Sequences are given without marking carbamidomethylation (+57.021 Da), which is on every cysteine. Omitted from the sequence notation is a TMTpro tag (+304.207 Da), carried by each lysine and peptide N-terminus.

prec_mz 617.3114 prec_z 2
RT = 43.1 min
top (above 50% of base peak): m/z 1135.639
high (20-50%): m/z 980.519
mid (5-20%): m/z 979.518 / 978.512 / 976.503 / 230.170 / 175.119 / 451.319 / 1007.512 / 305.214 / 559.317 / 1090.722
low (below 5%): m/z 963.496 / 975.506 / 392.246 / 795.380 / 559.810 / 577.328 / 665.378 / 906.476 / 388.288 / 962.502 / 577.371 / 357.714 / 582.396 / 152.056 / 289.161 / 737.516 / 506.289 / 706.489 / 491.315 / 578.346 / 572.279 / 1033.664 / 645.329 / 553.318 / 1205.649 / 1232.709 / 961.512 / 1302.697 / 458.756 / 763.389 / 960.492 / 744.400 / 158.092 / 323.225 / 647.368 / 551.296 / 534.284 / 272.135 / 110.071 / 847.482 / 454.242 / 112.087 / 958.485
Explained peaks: y1 +R (175.119), y2 +N (289.161), b1 +S (392.246), b2 +V (491.315), b3 +S (578.346), b4 +S (665.378), y1-NH3 (158.092), y2-NH3 (272.135), y6-H3PO4 (645.329), y7-H3PO4 (744.400), b4-H2O (647.368), b6-H3PO4 (847.482), imm(R-NH3) (112.087), intact tag (305.214)
Candidate: SVSSLS(ph)NR
Probability: 0.85
Alternative assignments: none
Mods: phosphorylation on S6 | Elemental formula: C41[13C]7H86N13[15N]2O20P | Mass error: -0.3 ppm | Backbone bonds with an ion: 6 of 7 | Source protein: Neuron navigator 1 (Nav1, Q8CH77)

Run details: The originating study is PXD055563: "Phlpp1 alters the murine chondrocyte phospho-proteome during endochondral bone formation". Sample origin: Mus musculus. Experimental condition: material: chondrocytes; extract: phosphopeptide enriched (Fe-NTA); fraction: 04. Proteins were digested with trypsin. These spectra were measured on Orbitrap Fusion Lumos.